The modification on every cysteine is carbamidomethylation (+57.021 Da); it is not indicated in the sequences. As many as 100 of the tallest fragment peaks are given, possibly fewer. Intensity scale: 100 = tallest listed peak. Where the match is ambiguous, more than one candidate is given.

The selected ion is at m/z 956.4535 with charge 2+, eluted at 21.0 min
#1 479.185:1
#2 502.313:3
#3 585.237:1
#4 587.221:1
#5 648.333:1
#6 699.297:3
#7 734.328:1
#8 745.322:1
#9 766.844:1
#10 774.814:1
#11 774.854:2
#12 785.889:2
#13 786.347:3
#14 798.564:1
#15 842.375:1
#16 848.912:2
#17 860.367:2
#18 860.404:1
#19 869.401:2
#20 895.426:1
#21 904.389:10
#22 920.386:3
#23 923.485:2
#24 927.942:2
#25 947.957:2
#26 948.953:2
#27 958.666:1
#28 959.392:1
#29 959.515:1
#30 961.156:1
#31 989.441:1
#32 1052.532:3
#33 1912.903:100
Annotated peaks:
m/z 923.49: y8
m/z 1052.53: y9
m/z 848.91: y15 2+
m/z 860.40: b8
m/z 989.44: b9
m/z 587.22: b5-H2O
m/z 842.38: b8-H2O
m/z 947.96: precursor-NH3 2+
Ranking:
- NTQTCGVVEEDKAYGLK: 60%
Precursor neutral mass: 1910.892 Da

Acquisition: Proteolysis: trypsin.